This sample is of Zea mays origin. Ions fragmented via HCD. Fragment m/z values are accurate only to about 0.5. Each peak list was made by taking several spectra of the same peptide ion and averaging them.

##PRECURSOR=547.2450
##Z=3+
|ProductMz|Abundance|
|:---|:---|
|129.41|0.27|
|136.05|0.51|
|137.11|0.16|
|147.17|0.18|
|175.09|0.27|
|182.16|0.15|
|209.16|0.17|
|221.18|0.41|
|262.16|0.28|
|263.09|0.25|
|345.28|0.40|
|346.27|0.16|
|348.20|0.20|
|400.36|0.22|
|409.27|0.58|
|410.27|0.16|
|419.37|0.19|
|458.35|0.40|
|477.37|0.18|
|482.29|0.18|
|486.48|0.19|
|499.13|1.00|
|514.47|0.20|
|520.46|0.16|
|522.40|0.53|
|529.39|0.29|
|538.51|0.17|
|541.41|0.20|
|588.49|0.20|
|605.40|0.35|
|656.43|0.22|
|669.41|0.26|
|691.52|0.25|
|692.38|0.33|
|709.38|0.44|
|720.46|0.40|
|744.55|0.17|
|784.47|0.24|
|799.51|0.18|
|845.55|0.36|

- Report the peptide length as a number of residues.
  Length: 14 residues.

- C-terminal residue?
  Arginine, written R.

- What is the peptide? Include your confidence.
  QVHASGEFDM[Oxidation]IM[Oxidation]SR
Assignment confidence: 99%

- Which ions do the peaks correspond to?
  175.09 = y1 | 262.16 = y2 | 348.20 = b3-NH3 | 409.27 = y3 | 410.27 = y3 13C | 419.37 = b4-NH3 | 477.37 = b9-H2O²⁺ | 486.48 = b9²⁺ | 522.40 = y4 | 541.41 = prec-H2O³⁺ | 669.41 = y5 | 709.38 = b7 | 784.47 = y6

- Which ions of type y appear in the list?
  y1, y2, y3, y4, y5 and y6.

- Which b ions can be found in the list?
  b7 and b9.

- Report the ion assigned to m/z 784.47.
  mz=784.47; ion=y6; description=the last 6 residues (DMIMSR), charge 1+